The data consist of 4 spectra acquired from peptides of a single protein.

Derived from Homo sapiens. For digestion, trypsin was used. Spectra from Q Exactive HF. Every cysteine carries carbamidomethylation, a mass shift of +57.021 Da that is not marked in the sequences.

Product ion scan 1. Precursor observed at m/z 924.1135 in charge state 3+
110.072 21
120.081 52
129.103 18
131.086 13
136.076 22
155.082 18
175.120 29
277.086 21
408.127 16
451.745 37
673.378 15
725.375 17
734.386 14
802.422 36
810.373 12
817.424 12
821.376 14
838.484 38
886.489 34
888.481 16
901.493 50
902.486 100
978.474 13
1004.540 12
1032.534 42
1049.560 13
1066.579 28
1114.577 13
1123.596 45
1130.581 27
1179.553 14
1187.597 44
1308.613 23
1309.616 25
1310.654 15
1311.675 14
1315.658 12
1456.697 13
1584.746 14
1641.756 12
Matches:
1) RFQLQEVMM(ox)EFQGPMPAGM(ox)LIER - secure, 98%
Peak annotations: 175.12 y1, 734.39 y6, 902.49 y8, 451.75 y8^2, 1130.58 y10, 1187.60 y11, 1315.66 y12, 673.38 b5, 802.42 b6, 901.49 b7, 1032.53 b8, 1308.61 b10, 838.48 y8-CH4SO, 1066.58 y10-CH4SO, 1123.60 y11-CH4SO, 1004.54 a8, 155.08 GP internal, 277.09 M(ox)E internal, 408.13 MM(ox)E internal, 120.08 imm(F), 1309.62 b10 iso1

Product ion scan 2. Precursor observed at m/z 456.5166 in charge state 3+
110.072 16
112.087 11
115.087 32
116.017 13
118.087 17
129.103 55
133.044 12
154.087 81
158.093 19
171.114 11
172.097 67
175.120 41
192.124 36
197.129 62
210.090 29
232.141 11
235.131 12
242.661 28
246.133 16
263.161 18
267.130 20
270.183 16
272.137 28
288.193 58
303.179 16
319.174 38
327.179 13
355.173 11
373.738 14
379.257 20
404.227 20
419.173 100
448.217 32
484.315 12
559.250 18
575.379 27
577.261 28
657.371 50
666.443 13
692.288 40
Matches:
1) RDM(ox)PCDEESGR - secure, 99%
Peak annotations: 175.12 y1, 232.14 y2, 319.17 y3, 448.22 y4, 577.26 y5, 692.29 y6, 272.14 b2, 419.17 b3, 210.09 b3^2, 158.09 y1-NH3, 559.25 y5-H2O, 355.17 b3-CH4SO, 112.09 imm(R-NH3), 133.04 imm(C(cam))

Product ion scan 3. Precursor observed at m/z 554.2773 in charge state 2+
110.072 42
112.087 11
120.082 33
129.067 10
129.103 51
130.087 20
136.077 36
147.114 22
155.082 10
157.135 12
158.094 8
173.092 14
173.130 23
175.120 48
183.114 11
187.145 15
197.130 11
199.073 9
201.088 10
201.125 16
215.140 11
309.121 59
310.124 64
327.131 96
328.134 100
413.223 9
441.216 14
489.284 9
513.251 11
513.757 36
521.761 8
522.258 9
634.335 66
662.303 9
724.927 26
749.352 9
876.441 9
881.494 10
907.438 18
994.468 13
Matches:
1) ISSADPSGAFR - secure, 99%
Peak annotations: 175.12 y1, 634.34 y6, 907.44 y9, 994.47 y10, 201.13 b2, 158.09 y1-NH3, 183.11 b2-H2O, 173.13 a2, 112.09 imm(R-NH3), 120.08 imm(F)

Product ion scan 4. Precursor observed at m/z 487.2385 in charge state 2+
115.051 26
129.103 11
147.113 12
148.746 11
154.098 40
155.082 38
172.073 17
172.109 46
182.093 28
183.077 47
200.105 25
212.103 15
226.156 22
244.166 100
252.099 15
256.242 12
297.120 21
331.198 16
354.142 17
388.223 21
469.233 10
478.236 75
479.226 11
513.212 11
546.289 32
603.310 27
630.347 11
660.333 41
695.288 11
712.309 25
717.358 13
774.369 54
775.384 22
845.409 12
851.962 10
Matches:
1) QAGGGGGTGSPK - secure, 99%
Peak annotations: 147.11 y1, 244.17 y2, 331.20 y3, 388.22 y4, 546.29 y6, 603.31 y7, 660.33 y8, 717.36 y9, 774.37 y10, 845.41 y11, 200.11 b2, 129.10 y1-H2O, 226.16 y2-H2O, 182.09 b2-H2O, 183.08 b2-NH3, 297.12 b4-NH3, 354.14 b5-NH3, 712.31 b10-H2O, 172.11 a2, 478.24 p-H2O^2, 115.05 GG internal, 172.07 GGG internal

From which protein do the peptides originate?
Laminin subunit beta-3 (LAMB3, Q13751).

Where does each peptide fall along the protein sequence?
RFQLQEVMMEFQGPMPAGMLIER (113-135), RDMPCDEESGR (440-450), ISSADPSGAFR (706-716), QAGGGGGTGSPK (755-766).

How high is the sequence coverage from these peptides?
57 of 1172 residues, which is 5%.